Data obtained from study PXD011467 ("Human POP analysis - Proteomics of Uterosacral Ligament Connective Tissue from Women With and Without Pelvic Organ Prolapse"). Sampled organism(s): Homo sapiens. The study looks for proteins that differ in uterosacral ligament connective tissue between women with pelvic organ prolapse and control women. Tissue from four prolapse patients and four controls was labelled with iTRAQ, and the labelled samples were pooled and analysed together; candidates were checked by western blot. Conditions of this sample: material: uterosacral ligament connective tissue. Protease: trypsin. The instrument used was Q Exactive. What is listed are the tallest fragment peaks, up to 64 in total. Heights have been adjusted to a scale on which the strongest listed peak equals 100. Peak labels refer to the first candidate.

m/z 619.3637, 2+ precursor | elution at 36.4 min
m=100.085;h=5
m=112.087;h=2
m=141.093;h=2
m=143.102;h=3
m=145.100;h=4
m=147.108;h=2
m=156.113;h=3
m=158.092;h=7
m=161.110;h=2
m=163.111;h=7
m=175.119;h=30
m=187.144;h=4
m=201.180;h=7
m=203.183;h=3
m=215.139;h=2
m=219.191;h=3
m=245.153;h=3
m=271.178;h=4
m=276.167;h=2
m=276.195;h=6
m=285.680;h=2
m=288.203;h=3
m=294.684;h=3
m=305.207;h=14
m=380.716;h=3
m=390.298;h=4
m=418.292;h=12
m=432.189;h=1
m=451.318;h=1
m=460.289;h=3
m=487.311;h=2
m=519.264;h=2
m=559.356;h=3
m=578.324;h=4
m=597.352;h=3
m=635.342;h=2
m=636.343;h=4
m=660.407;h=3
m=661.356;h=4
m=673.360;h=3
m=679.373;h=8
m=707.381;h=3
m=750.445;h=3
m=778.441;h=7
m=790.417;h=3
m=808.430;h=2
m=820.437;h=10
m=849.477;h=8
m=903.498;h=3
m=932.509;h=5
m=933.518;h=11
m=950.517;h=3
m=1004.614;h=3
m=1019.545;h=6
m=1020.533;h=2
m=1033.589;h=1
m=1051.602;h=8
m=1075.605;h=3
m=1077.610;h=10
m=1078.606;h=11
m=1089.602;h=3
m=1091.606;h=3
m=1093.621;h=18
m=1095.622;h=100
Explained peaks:
175.12 y1
288.20 y2
460.29 y4
559.36 y5
660.41 y6
820.44 y7
418.29 b1
578.32 b2
679.37 b3
778.44 b4
849.48 b5
950.52 b6
158.09 y1-NH3
271.18 y2-NH3
661.36 b3-H2O
932.51 b6-H2O
390.30 a1
750.45 a4
432.19 C[+57.0215]TVA internal
112.09 imm R-NH3
Rank 1: [+304.2054]-LC[+57.0215]TVATLR (prob. 99%)
Elemental formula: C46[13C]7H96N15[15N]O15S; Monoisotopic mass: 1236.7167 Da; Mass error: -3.1 ppm; Intensity explained: 30%; Bonds covered: 7 of 7; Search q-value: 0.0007; Protein match: Albumin (ALB, P02768); Organism: Homo sapiens; Precursor neutral mass: 1236.713 Da